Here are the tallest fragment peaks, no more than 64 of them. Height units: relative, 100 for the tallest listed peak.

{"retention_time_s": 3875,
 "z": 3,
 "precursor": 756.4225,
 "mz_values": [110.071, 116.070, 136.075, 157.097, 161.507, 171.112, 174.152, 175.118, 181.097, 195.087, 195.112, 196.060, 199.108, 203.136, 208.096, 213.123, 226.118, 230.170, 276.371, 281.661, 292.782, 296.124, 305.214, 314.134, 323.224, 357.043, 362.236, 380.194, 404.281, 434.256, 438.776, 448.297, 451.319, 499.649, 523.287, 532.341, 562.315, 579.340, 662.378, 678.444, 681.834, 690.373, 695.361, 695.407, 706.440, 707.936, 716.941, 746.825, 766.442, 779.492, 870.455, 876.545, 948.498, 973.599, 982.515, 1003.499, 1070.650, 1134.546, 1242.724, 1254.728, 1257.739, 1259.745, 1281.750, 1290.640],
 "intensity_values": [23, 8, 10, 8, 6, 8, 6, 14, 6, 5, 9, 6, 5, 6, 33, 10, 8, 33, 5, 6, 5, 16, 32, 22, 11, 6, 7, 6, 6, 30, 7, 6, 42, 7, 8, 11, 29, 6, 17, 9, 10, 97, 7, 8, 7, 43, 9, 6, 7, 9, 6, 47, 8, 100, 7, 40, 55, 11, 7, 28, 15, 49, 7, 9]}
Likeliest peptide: [TMTpro]-EQQPTDPPPPPTNLK[TMTpro]
ID confidence: 99%
Runners-up: none close
Modifications: a TMTpro tag on the N-terminus and a TMTpro tag on K15
Formula: C89[13C]14H165N21[15N]4O31
Error: +0.1 ppm
Intensity explained: 55%
From protein: pre-rRNA 2'-O-ribose RNA methyltransferase FTSJ3 (Ftsj3, Q9DBE9)
Species: Mus musculus
Precursor neutral mass: 2266.246 Da
Peak assignments:
- 171.112: int(PT-CO)
- 181.097: int(PT-H2O)
- 195.112: int(PP)
- 199.108: int(PT)
- 226.118: int(QP)
- 296.124: int(PTD-H2O)
- 305.214: whole tag
- 314.134: int(PTD)
- 434.256: b1
- 438.776: y5²⁺
- 451.319: y1
- 523.287: int(PPTNL)
- 562.315: b2
- 662.378: a3
- 678.444: y3
- 690.373: b3
- 779.492: y4
- 870.455: b5-H2O
- 876.545: y5
- 973.599: y6
- 1003.499: b6
- 1070.650: y7

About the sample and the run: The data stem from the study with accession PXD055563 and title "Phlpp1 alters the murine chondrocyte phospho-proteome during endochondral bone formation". Sample from Mus musculus. Recorded for this sample: material: chondrocytes; extract: total protein (unenriched); fraction: 09. Protease: trypsin. The instrument was Orbitrap Fusion Lumos.